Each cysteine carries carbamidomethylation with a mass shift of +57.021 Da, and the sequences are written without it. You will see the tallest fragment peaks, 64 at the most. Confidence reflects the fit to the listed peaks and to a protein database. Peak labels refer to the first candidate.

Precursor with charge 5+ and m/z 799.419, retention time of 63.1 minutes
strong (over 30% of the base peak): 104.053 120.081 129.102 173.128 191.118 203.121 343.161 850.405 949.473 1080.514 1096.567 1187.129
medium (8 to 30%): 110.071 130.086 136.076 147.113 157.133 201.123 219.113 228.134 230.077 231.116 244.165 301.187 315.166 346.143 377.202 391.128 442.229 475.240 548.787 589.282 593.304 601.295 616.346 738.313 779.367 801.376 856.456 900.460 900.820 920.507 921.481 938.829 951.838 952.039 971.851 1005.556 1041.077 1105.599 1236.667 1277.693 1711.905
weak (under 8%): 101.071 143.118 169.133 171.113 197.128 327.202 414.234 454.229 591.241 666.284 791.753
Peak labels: 147.113: y1 +K, 454.229: y4 +YGS, 601.295: y5 +F, 801.376: y7 +AE, 1096.567: y10 +PVV, 548.787: y10^2, 1711.905: y15, 856.456: y15^2, 920.507: y16^2 +K, 1005.556: y18^2 +GL, 1041.077: y19^2 +A, 1105.599: y20^2 +E, 1187.129: y21^2 +Y, 791.753: y21^3, 1236.667: y22^2 +V, 938.829: y26^3, 971.851: y27^3 +V, 327.202: b4, 593.304: b6 +HE, 779.367: b8 +AD, 850.405: b9 +A, 949.473: b10 +V, 475.240: b10^2, 1080.514: b11 +M, 129.102: y1-H2O, 130.086: y1-NH3, 157.133: a2, 921.481: a10, 143.118: internal AV-CO, 169.133: internal PV-CO, 171.113: internal AV, 197.128: internal PV, 203.121: internal VM-CO, 228.134: internal NL, 230.077: internal DGG, 231.116: internal VM, 343.161: internal DGGL, 346.143: internal MVD, 616.346: internal PYNLK, 104.053: imm. M, 110.071: imm. H, 120.081: imm. F, 136.076: imm. Y
Possible sequences: {"AIAAHEADAVMVDGGLVYEAGLKPYNLKPVVAEFYGSK": "secure"}
Modifications: none
Elemental formula: C183H282N44O54S
Monoisotopic mass: 3992.0394 Da
Matched intensity: 77%
Backbone bonds with an ion: 19 of 37
Residues whose order the peaks leave open: A1-A4, H5-E6, A7-D8, D13-L16, G21-L22, P24-K28, P29-V31, A32-E33, Y35-S37

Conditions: Proteins were subjected to digestion with trypsin. Spectra were acquired on Q Exactive HF-X.